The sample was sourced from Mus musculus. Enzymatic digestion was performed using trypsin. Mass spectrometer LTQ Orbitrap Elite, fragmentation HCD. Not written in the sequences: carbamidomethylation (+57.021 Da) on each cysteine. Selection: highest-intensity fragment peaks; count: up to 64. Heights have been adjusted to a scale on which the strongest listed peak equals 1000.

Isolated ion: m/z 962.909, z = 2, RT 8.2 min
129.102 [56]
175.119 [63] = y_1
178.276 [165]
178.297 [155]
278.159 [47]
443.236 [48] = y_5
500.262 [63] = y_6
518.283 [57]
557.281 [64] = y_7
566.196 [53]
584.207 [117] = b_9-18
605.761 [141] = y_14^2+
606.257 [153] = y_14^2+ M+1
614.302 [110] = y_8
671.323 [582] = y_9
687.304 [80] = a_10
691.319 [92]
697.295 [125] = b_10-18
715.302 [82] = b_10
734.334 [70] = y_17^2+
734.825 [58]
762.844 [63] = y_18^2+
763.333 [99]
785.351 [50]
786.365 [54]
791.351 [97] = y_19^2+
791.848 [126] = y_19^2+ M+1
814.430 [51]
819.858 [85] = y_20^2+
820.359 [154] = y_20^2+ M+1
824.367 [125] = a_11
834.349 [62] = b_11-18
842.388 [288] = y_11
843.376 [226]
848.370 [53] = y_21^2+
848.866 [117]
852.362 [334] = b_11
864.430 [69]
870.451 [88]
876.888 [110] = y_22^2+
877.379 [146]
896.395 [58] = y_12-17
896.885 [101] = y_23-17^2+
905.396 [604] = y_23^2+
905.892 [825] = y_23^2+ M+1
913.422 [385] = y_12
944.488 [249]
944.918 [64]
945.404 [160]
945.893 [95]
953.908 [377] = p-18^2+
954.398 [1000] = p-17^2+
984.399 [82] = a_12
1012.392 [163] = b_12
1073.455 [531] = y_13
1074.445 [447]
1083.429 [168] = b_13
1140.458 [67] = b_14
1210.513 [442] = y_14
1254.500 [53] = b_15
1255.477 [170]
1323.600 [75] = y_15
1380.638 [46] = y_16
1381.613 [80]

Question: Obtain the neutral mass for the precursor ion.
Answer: Neutral mass: 1923.803 Da; formula: (m/z − 1.00728) × 2.

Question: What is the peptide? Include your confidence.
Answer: N(deam)GGGGGGSGLHCAGNGGGGGGGPR, high

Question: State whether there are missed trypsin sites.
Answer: The peptide contains none.

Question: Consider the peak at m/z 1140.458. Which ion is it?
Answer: m/z 1140.458, ion b_14, the first 14 residues (NGGGGGGSGLHCAG), charge 1+.